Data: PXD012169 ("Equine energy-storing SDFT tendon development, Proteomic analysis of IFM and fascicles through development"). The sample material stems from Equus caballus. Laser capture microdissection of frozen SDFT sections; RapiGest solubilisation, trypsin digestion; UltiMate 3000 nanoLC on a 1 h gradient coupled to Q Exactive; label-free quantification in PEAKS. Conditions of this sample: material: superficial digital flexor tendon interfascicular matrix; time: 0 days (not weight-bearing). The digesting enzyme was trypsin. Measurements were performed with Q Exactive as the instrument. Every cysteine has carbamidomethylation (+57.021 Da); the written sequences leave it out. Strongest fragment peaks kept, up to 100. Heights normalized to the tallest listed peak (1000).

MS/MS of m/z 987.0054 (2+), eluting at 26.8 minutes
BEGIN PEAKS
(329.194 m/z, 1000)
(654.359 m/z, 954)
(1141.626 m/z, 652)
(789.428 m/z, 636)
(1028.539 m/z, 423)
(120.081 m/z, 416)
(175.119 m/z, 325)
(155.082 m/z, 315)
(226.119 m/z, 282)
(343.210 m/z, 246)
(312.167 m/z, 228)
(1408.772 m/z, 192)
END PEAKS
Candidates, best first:
#1 FDTGSGPAVLTSSVPVEPGR (confidence 0.90)
Modified residues: none | Calculated mass: 1971.9902 Da | Bonds covered: 6 of 19 | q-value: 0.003 | Protein match: Agrin (AGRN, A0A3Q2I311) | Residues the ladder does not order: F1-G6, P7-V9, T11-V14, P15-E17, P18-G19
Annotation: 120.081 [imm. F]; 155.082 [int. GP]; 175.119 [y1]; 226.119 [int. GPA]; 312.167 [y3-NH3]; 329.194 [y3]; 654.359 [y6]; 1028.539 [y10]; 1141.626 [y11]; 1408.772 [y14]